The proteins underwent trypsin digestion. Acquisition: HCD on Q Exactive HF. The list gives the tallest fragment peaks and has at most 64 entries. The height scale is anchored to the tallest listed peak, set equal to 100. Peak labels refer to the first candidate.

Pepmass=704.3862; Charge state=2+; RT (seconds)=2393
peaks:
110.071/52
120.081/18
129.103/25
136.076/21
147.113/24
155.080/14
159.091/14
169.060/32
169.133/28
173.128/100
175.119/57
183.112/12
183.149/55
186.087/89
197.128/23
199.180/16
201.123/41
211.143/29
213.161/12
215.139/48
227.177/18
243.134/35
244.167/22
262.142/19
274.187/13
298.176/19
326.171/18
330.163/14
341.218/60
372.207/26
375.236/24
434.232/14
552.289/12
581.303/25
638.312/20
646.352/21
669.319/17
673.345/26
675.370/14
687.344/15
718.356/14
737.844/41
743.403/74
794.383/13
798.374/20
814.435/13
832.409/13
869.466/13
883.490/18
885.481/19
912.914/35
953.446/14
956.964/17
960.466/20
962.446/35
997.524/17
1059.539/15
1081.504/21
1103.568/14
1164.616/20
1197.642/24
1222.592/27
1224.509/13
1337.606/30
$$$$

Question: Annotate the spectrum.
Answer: 147.113 y1 +K | 244.167 y2 +P | 341.218 y3 +P | 997.524 y9 | 1197.642 y11 +SI | 211.143 b2 +PL | 298.176 b3 +S | 1164.616 b11 | 129.103 y1-H2O | 183.149 a2

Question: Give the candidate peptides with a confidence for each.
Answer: PLSIEEVEVAPPK
Probability: 0.98

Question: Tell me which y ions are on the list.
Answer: y1, y2, y3, y9 and y11.

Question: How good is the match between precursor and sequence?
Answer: The calculated m/z is 704.3901, so the error is -5.6 ppm.